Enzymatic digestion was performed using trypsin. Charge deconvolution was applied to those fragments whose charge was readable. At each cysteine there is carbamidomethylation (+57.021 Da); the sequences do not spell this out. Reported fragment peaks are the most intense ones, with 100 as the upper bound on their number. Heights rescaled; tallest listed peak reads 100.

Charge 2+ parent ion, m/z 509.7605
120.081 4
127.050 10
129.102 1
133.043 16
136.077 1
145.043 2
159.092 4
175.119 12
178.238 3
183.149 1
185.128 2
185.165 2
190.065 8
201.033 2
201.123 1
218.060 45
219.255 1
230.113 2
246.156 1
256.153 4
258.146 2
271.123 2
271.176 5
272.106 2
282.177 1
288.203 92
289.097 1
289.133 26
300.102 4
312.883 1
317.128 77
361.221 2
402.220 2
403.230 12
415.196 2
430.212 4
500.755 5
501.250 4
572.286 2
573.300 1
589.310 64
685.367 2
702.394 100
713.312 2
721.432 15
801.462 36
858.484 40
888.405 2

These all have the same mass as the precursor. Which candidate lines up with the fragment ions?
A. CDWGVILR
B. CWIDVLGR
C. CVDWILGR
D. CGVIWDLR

Select D (CGVIWDLR).

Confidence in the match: 99%
Explained peaks: 133.043 a1; 159.092 immonium W; 175.119 y1; 190.065 a2; 218.060 b2; 271.176 y2-17; 288.203 y2; 289.133 a3; 317.128 b3; 402.220 a4; 403.230 y3; 415.196 internal-IWD; 430.212 b4; 500.755 parent-18^2; 501.250 parent-17^2; 572.286 y4-17; 589.310 y4; 685.367 y5-17; 702.394 y5; 713.312 b6-18; 801.462 y6; 858.484 y7